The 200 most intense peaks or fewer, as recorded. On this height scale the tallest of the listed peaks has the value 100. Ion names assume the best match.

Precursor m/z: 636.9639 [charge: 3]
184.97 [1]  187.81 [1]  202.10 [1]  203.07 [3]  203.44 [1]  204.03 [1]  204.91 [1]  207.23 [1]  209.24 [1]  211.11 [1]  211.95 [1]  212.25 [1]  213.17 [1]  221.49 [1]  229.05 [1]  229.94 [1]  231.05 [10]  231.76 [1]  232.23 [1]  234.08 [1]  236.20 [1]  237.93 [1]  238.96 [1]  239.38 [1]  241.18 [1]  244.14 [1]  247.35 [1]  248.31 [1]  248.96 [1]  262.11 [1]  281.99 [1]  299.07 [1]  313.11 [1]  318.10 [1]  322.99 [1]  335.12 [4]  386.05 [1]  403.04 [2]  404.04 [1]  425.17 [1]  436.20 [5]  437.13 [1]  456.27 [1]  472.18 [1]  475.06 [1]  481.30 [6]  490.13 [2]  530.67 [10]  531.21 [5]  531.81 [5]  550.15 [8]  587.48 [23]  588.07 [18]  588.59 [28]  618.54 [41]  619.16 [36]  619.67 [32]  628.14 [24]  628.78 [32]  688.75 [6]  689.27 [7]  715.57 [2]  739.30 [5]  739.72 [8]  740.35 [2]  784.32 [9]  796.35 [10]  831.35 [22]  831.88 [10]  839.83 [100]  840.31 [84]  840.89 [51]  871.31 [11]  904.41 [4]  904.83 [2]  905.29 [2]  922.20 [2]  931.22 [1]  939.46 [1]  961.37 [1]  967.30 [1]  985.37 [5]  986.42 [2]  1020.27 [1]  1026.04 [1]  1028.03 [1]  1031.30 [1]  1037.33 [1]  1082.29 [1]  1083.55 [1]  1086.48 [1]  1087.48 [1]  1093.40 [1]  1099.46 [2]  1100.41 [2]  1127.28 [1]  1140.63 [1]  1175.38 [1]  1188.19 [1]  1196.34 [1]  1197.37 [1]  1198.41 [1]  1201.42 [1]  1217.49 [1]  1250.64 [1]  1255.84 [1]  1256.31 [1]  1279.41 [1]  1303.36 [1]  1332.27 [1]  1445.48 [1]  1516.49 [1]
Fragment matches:
- 203.07: a2+
- 231.05: b2+
- 481.30: y8++
- 530.67: y9++
- 588.59: y10++
- 689.27: y12++
- 739.72: y13++
- 796.35: y14++
- 839.83: y15++
- 904.41: y16++
Top candidate: TESNTSNDVKQESINDK
Posterior probability: 99%
Modified residues: none
Elemental formula: C75H125N23O35
Theoretical neutral mass: 1907.8708 Da
Precursor error: -0.5 ppm
Backbone bonds with an ion: 8 of 16
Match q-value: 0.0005
Protein match: Transcription initiation factor IIE subunit alpha (TFA1, P36100)
Protein positions: 425-441
Taxon: Saccharomyces cerevisiae

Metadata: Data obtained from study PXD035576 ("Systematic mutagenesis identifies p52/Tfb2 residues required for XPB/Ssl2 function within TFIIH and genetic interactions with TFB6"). Sampled organism(s): Saccharomyces cerevisiae. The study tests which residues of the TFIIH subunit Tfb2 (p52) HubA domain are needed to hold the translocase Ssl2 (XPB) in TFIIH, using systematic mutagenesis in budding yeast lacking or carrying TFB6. The sample: material: Rad3-protein A immunoprecipitate (TFIIH) from whole-cell extract; medium: CSM minus leucine; extract: IgG pull-down, TEV elution, trypsin digest. Proteolysis: trypsin. Acquisition instrument: Orbitrap Eclipse. The fragment scans are low resolution (about ±0.5 m/z).